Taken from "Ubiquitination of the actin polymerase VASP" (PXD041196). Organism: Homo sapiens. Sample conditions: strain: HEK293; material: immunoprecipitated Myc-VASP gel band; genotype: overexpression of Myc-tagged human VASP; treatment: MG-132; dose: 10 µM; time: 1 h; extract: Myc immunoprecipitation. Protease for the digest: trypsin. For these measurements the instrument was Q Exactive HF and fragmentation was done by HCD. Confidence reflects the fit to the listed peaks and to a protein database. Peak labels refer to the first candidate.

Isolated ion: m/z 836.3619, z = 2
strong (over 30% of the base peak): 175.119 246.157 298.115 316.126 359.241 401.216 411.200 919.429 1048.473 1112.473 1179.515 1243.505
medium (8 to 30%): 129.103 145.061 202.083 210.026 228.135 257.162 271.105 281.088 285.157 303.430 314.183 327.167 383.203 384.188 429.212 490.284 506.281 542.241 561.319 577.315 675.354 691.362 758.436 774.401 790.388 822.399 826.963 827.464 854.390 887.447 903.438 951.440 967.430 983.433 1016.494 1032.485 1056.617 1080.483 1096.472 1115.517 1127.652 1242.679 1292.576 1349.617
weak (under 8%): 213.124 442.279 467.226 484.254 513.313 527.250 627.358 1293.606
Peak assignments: 175.119: y1 +R, 246.157: y2 +A, 359.241: y3 +L, 506.281: y4 +M[Oxidation], 577.315: y5 +A, 691.362: y6 +N, 854.390: y7 +M[Dioxidation], 983.433: y8 +E, 1112.473: y9 +E, 1243.505: y10 +M, 145.061: b2 +SG, 202.083: b3 +G, 316.126: b5 +GG, 429.212: b6 +L, 442.279: y4-CH4SO, 513.313: y5-CH4SO, 627.358: y6-CH4SO, 790.388: y7-CH4SO, 919.429: y8-CH4SO, 1048.473: y9-CH4SO, 1179.515: y10-CH4SO, 1349.617: y12-CH4SO, 298.115: b5-H2O, 411.200: b6-H2O, 542.241: b7-H2O, 401.216: a6, 228.135: internal GGL, 285.157: internal GGGL
Hits:
1) SGGGGLMEEM[Dioxidation]NAM[Oxidation]LAR [probable, 90%]
Modified residues: dioxidation on M10 and oxidation on M13
Calculated monoisotopic mass: 1670.7062 Da
Precursor error: +1.8 ppm
Bond coverage: 13 of 15
Species: Homo sapiens
Neutral mass: 1670.709 Da
Order taken from the database: S1-G2